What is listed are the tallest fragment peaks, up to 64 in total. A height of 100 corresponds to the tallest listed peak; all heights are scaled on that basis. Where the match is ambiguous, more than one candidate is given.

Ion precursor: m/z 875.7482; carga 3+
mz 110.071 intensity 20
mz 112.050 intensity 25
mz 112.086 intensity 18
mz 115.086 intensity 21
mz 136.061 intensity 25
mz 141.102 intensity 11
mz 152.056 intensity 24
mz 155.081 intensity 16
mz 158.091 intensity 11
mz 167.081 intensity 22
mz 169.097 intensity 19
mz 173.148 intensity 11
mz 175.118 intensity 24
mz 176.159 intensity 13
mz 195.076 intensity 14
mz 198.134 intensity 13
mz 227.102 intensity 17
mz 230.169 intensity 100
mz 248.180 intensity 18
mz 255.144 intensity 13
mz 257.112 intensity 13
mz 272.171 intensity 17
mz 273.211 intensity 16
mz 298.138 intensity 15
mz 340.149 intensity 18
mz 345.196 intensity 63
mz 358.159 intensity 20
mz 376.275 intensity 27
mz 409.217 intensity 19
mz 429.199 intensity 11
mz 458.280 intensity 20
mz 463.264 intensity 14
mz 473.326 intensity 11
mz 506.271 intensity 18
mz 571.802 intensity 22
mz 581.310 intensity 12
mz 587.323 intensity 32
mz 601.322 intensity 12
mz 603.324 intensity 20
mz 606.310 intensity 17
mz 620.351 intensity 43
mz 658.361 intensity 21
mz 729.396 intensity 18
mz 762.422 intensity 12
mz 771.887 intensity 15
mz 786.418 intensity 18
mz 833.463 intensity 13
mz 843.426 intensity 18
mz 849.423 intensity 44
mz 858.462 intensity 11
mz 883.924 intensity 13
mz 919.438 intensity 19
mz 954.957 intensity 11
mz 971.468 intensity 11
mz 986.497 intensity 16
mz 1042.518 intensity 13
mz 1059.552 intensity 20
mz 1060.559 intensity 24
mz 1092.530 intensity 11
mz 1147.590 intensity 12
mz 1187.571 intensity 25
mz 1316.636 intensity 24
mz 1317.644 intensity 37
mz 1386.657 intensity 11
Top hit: (tmt)-DLEAAGAERS(ph)PC(cam)PEAAAPPPGPR
Certainty: 99%
Modified residues: a TMT 6/10/11-plex tag on the N-terminus, phosphorylation on S10 and carbamidomethylation on C12; Formula: C105[13C]4H175N31[15N]O39PS; Precursor mass error: -1.1 ppm; Backbone bonds with an ion: 15 of 22; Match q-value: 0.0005; Source protein: G protein-regulated inducer of neurite outgrowth 1 (GPRIN1, Q7Z2K8); Taxon: Homo sapiens; Neutral mass: 2624.223 Da; Stretches of unproven order: A7-E8, P11-C12, P13-E14, P18-G21
Peaks accounted for:
intact tag: 230.169
b1: 345.196
y6: 620.351
y13 iso1: 1317.644
b3: 587.323
y13: 1316.636
y1: 175.118
y11 iso1: 1060.559
b9++: 571.802
b4: 658.361
y6-NH3: 603.324
y11: 1059.552
b2: 458.280
y4-NH3: 409.217
b6: 786.418
b5: 729.396
y5-NH3: 506.271
immonium R-NH3: 112.086
b10-H3PO4++: 606.310
y2: 272.171
b8: 986.497
int(PEA): 298.138
y9: 833.463
y2-NH3: 255.144
y11-NH3: 1042.518
y8: 762.422
y1-NH3: 158.091

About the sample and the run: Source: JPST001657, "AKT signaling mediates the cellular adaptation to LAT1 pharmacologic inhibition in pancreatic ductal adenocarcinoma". Material from Homo sapiens was analysed. Proteins were cut into peptides with trypsin. MS/MS acquired on Q Exactive.